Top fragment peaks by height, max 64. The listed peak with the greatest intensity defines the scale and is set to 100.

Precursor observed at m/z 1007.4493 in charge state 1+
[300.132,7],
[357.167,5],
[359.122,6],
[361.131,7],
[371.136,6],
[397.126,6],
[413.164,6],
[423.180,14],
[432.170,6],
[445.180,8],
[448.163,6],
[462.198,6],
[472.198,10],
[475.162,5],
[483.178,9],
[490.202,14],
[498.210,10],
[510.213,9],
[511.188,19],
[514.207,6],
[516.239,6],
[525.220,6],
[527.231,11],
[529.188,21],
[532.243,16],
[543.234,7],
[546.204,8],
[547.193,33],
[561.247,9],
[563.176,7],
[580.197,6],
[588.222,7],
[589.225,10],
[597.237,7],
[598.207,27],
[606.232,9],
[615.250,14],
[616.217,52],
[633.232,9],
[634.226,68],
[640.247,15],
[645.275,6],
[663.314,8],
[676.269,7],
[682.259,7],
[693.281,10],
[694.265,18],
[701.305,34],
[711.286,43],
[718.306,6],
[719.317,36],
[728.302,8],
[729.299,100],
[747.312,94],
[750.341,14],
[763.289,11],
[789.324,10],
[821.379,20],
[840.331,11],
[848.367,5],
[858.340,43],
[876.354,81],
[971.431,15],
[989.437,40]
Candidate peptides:
1) GEASSDSIEL (prob. 99%)
Modifications: none
Calculated mass: 1006.4455 Da
Matched intensity: 56%
Bond coverage: 8 of 9
Protein match: TBC1 domain family member 2A (TBC1D2, Q9BYX2)
Species: Homo sapiens
Precursor neutral mass: 1006.442 Da
Matched peaks: 361.131 (ASSD internal), 432.170 (b(5)), 529.188 (b(6)-H2O), 547.193 (b(6)), 606.232 (a(7)), 616.217 (b(7)-H2O), 634.226 (b(7)), 663.314 (y(6)), 719.317 (a(8)), 729.299 (b(8)-H2O), 747.312 (b(8)), 750.341 (y(7)), 821.379 (y(8)), 848.367 (a(9)), 858.340 (b(9)-H2O), 876.354 (b(9)), 989.437 (prec-H2O)

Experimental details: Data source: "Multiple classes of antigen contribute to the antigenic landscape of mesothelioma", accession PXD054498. In terms of species, the sample is from Homo sapiens. Conditions of this sample: material: pleural effusion cells; clinical group: epithelioid malignant pleural mesothelioma; extract: HLA class I peptides (W6/32 immunoprecipitation). No protease step here; the peptides were measured undigested. The instrument in this experiment was Bruker Daltonics timsTOF series.